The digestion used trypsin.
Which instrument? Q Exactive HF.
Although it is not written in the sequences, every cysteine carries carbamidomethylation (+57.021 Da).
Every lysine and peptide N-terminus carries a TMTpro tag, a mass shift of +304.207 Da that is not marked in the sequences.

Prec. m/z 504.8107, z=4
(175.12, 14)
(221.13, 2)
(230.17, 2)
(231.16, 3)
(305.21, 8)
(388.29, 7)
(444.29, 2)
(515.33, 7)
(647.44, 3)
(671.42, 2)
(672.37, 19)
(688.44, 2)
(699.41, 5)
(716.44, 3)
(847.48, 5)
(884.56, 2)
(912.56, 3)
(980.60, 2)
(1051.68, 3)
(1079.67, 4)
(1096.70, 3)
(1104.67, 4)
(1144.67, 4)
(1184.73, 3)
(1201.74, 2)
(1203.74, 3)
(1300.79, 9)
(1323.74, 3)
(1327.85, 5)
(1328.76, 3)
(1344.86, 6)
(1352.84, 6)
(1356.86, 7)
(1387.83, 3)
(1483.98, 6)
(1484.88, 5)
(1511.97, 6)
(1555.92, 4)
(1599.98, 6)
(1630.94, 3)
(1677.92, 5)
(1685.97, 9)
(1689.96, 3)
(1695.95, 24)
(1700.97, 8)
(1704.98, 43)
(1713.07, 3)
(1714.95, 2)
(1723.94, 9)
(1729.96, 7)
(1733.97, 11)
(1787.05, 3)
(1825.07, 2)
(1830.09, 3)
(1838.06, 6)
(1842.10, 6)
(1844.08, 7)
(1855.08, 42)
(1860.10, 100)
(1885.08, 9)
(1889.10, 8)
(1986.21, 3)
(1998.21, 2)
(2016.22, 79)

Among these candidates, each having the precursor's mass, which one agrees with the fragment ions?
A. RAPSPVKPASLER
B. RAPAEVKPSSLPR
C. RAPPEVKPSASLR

RAPSPVKPASLER, choice A. Per candidate, the matched b and y ions number 15 for A, 6 for B and 6 for C.

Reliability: very high
Fragment ions: 175.12 y1 | 672.37 y6 | 1104.67 y7 | 1203.74 y8 | 1300.79 y9 | 1387.83 y10 | 1484.88 y11 | 1555.92 y12 | 231.16 b1^2 | 716.44 b4 | 912.56 b6 | 1344.86 b7 | 1599.98 b10 | 1713.07 b11 | 1842.10 b12 | 515.33 b2-NH3 | 699.41 b4-NH3 | 1825.07 b12-NH3 | 688.44 a4 | 884.56 a6 | 2016.22 precursor | 305.21 whole tag